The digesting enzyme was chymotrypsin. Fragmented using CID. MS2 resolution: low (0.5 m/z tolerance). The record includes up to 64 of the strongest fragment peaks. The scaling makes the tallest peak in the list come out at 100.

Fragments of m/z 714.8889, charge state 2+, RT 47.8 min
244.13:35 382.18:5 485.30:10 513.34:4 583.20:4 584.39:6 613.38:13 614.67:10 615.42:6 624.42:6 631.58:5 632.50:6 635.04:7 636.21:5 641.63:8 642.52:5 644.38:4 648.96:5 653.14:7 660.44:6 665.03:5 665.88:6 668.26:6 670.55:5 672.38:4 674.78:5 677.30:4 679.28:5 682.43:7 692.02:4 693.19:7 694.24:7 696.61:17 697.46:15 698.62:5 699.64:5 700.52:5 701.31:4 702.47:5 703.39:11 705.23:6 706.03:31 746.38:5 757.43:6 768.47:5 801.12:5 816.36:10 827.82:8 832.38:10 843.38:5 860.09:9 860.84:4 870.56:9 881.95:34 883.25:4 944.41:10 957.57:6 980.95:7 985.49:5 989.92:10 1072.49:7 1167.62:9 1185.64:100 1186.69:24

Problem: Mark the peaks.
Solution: 244.13 [y2] | 672.38 [y6] | 816.36 [y8] | 944.41 [y9] | 485.30 [b5] | 613.38 [b6] | 757.43 [b8] | 870.56 [b9] | 985.49 [b10] | 1072.49 [b11] | 1185.64 [b12] | 1167.62 [b12-H2O] | 957.57 [a10] | 706.03 [p-H2O^2+] | 1186.69 [b12 M+1]

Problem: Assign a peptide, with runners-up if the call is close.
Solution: SAKVVQGSLDSLPQ (near certain)

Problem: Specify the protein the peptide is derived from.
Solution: Phosphoenolpyruvate carboxykinase, cytosolic [GTP] (PCK1, P35558), residues 12 to 25.

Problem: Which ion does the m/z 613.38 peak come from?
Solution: m/z 613.38 is due to b6, that is, the first 6 residues (SAKVVQ), charge 1+.

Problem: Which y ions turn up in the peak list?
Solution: y2, y6, y8 and y9.

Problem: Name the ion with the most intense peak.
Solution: Ion b12 is the peak at m/z 1185.64: the first 12 residues (SAKVVQGSLDSL), charge 1+.